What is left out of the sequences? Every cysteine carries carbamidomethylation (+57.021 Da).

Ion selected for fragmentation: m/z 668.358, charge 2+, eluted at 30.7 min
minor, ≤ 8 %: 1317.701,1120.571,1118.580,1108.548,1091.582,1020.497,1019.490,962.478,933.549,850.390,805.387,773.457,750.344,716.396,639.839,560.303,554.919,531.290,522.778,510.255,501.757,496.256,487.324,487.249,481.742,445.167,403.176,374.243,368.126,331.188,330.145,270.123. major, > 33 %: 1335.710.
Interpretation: MRDPYSVLGVAK
Estimated probability: 90%
Mods: none | Theoretical neutral mass: 1334.7017 Da | Backbone bonds with an ion: 5 of 11 | Source protein: Chaperone protein DnaJ, hypothetical (BruAb1_0441, Q57EU7) | Position in protein: 1-12 | Species: Brucella abortus | Measured neutral mass: 1334.701 Da | Order taken from the database: M1-D3, P4-V7, A11-K12
Explained peaks: 374.24 (y4), 403.18 (b3), 481.74 (b8^2+), 487.32 (y5), 510.26 (b9^2+), 933.55 (y9), 962.48 (b8), 1019.49 (b9), 1020.50 (b9 iso1), 1118.58 (b10), 1335.71 (prec)

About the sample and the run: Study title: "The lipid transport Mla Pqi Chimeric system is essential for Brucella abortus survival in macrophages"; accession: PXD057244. The sample is from Brucella abortus. Conditions of this sample: material: cell lysate; extract: Strep-tag affinity pull-down of MpcA (MagStrep XT beads). The protease here was trypsin. Acquisition instrument: timsTOF Pro.